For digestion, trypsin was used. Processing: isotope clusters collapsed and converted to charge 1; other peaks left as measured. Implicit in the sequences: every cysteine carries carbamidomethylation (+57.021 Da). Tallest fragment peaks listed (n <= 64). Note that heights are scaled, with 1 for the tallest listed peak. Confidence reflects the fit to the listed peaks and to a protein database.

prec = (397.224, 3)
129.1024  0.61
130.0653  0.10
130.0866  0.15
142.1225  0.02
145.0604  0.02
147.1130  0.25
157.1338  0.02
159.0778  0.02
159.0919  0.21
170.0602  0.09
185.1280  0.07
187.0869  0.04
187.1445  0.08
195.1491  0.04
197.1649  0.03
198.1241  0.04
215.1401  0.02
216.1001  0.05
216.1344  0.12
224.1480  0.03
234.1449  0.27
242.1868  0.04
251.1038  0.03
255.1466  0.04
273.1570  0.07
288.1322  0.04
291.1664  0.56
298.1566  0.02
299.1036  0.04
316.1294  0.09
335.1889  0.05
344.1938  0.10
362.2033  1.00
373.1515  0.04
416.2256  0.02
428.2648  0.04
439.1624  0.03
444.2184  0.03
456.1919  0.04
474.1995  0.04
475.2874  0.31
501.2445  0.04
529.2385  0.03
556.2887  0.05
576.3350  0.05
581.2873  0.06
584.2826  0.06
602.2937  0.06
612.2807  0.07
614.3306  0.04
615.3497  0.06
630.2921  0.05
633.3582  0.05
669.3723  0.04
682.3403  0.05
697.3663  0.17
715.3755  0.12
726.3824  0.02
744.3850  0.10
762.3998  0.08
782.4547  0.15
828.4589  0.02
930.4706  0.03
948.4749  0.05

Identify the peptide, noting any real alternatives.
#1 LKWEGTLAGSK (0.99)

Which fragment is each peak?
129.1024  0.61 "y1-H2O"
130.0653  0.10 "?"
130.0866  0.15 "y1-NH3"
142.1225  0.02 "?"
145.0604  0.02 "internal GS"
147.1130  0.25 "y1"
157.1338  0.02 "internal LA-CO"
159.0778  0.02 "internal GT"
159.0919  0.21 "Imm-W"
170.0602  0.09 "?"
185.1280  0.07 "internal LA"
187.0869  0.04 "?"
187.1445  0.08 "internal TL-CO"
195.1491  0.04 "?"
197.1649  0.03 "?"
198.1241  0.04 "?"
215.1401  0.02 "internal TL"
216.1001  0.05 "internal AGS"
216.1344  0.12 "y2-H2O"
224.1480  0.03 "?"
234.1449  0.27 "y2"
242.1868  0.04 "b2"
251.1038  0.03 "?"
255.1466  0.04 "?"
273.1570  0.07 "y3-H2O"
288.1322  0.04 "internal WE-CO"
291.1664  0.56 "y3"
298.1566  0.02 "?"
299.1036  0.04 "?"
316.1294  0.09 "internal WE"
335.1889  0.05 "?"
344.1938  0.10 "y4-H2O"
362.2033  1.00 "y4"
373.1515  0.04 "internal WEG"
416.2256  0.02 "?"
428.2648  0.04 "b3"
439.1624  0.03 "?"
444.2184  0.03 "?"
456.1919  0.04 "?"
474.1995  0.04 "internal WEGT"
475.2874  0.31 "y5"
501.2445  0.04 "internal KWEG"
529.2385  0.03 "?"
556.2887  0.05 "?"
576.3350  0.05 "y6"
581.2873  0.06 "?"
584.2826  0.06 "?"
602.2937  0.06 "?"
612.2807  0.07 "?"
614.3306  0.04 "b5"
615.3497  0.06 "y7-H2O"
630.2921  0.05 "?"
633.3582  0.05 "y7"
669.3723  0.04 "?"
682.3403  0.05 "?"
697.3663  0.17 "b6-H2O"
715.3755  0.12 "b6"
726.3824  0.02 "?"
744.3850  0.10 "y8-H2O"
762.3998  0.08 "y8"
782.4547  0.15 "?"
828.4589  0.02 "b7"
930.4706  0.03 "y9-H2O"
948.4749  0.05 "y9"